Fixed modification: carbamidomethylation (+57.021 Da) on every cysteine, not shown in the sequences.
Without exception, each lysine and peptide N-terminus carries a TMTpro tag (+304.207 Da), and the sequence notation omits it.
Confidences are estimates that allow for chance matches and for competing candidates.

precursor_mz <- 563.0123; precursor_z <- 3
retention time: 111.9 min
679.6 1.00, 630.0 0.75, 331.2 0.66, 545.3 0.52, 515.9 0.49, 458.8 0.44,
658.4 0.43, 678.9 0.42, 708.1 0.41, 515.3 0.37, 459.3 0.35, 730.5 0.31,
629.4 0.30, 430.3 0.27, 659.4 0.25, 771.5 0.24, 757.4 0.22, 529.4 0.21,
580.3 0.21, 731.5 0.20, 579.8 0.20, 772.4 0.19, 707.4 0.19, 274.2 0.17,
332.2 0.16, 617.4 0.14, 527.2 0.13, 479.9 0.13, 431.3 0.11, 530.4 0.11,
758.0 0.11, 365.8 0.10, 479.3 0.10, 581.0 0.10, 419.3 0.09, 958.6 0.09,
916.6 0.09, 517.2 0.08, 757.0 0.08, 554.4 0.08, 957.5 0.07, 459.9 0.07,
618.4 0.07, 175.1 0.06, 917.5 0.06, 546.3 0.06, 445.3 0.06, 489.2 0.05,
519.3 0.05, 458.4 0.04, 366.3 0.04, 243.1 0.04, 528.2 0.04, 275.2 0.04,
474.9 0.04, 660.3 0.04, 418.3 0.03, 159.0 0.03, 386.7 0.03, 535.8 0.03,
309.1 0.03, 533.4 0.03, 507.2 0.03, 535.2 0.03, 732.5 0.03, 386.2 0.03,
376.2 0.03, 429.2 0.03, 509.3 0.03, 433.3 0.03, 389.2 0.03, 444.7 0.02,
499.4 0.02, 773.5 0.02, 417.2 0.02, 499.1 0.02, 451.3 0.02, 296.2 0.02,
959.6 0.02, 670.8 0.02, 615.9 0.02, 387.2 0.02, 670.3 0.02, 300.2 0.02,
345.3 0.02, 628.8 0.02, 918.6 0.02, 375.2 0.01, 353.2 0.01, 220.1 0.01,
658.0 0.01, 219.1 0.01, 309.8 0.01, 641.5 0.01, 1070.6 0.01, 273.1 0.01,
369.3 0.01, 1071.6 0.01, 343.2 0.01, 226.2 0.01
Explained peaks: {"imm. W": 159.0, "y1+": 175.1, "y2+": 274.2, "y3+": 331.2, "b4++": 365.8, "y7++": 386.2, "b1+": 418.3, "y4+": 430.3, "b5++": 458.8, "y8++": 479.3, "b6++": 515.3, "y5+": 529.4, "y9++": 535.8, "b7++": 580.3, "b3+": 617.4, "b3+ isotope": 618.4, "b8++": 629.4, "y6+": 658.4, "b9++": 678.9, "b10++": 707.4, "b4+": 730.5, "b11++": 757.4, "y7+": 771.5, "b5+": 916.6, "b5+ isotope": 917.5, "y8+": 957.5, "y9+": 1070.6}
Rank 1: LAQLWLEVVGVR
Confidence: confident
Mods: only the fixed ones; Precursor mass error: -0.1 ppm; Matched intensity: 43%; Bonds covered: 10 of 11; Protein: Butyryl-CoA dehydrogenase (KY5_0786c, A0A291Q2W0); Residues: 270-281; Taxon: Streptomyces formicae; Precursor neutral mass: 1686.015 Da; Stretches of unproven order: A2-Q3

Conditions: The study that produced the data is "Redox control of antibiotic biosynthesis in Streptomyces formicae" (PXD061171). Taxonomy: Streptomyces formicae. The sample: material: whole-cell biomass; medium: SFM agar; time: 5 days growth. Protein cleavage by trypsin. Note that the data were acquired on Orbitrap Eclipse with CID fragmentation. Fragment masses are of low resolution, good to about 0.5 m/z.